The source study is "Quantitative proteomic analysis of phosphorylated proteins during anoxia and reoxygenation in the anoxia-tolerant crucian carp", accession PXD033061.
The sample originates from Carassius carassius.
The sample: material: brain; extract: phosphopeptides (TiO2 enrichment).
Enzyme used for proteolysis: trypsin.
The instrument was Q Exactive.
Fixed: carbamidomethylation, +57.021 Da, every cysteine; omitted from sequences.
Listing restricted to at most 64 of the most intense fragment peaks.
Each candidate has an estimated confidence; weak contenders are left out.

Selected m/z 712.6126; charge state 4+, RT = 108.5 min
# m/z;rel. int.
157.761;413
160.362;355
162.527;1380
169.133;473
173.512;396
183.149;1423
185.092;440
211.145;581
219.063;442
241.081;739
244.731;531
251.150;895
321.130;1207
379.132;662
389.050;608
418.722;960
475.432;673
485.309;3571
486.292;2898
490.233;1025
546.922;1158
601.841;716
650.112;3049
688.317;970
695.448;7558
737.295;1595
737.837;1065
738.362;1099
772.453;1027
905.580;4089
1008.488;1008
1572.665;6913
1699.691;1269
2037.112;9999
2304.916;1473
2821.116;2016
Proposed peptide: LHMGQHS(ph)KDDLMVIQEPLPLPVAAK, 90%
Modifications: phosphorylation on S7; Chemical formula: C123H204N33O38PS2; Theoretical neutral mass: 2846.4224 Da; Bonds covered: 6 of 24; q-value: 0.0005; From protein: UPF0606 protein KIAA1549-like isoform X1 (LOC113118224, A0A6P6RCY0); Precursor neutral mass: 2846.421 Da
Fragment ions: internal PL-CO 183.149, internal PL 211.145, b2+ 251.150, y5+ 485.309, b12-H3PO4++ 688.317, y7+ 695.448, b12++ 737.295, y9+ 905.580, b13+ 1572.665